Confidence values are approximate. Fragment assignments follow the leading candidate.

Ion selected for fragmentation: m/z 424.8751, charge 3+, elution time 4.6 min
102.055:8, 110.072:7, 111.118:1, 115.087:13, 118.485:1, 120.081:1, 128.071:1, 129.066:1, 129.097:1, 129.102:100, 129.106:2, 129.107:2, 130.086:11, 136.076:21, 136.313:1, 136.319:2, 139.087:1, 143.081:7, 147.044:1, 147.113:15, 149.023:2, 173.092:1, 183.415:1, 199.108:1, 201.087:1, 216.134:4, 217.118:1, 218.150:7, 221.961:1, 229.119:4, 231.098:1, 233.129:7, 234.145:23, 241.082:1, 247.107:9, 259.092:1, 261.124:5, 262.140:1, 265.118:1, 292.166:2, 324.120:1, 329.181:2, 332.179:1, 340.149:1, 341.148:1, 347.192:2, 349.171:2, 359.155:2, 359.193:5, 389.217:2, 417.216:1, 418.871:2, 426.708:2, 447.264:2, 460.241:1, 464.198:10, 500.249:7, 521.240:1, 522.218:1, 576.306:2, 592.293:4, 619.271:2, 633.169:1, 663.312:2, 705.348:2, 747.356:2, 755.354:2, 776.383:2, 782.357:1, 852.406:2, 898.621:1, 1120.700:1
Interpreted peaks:
  147.113 y1
  234.145 y2
  349.171 y3
  464.198 y4
  592.293 y5
  755.354 y6
  852.406 y7
  426.708 y7++
  129.102 y1-H2O
  130.086 y1-NH3
  216.134 y2-H2O
  217.118 y2-NH3
  500.249 b4-H2O
  663.312 b5-H2O
  102.055 a1
  265.118 a2
  418.871 precursor-H2O+++
  359.155 int KDD
  389.217 int YKP
  522.218 int YKDD
  619.271 int PYKDD
  136.076 imm Y
First choice: EYKPYKDDSK
Conf.: firm
Modified residues: none; Mass error: +0.1 ppm; Bond coverage: 7 of 9; Protein match: Bcl-2-associated transcription factor 1 (Bclaf1, Q8K019); Species: Mus musculus; Residues whose order the peaks leave open: E1-K3

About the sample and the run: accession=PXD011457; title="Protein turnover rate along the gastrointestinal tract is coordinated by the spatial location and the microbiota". The sample material stems from Mus musculus. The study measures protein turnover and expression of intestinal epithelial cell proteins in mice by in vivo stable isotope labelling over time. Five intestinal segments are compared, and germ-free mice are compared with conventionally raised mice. Conditions of this sample: fraction: SAX fraction pH 3. Peptides were produced with trypsin as the protease. The experiment used HCD for fragmentation.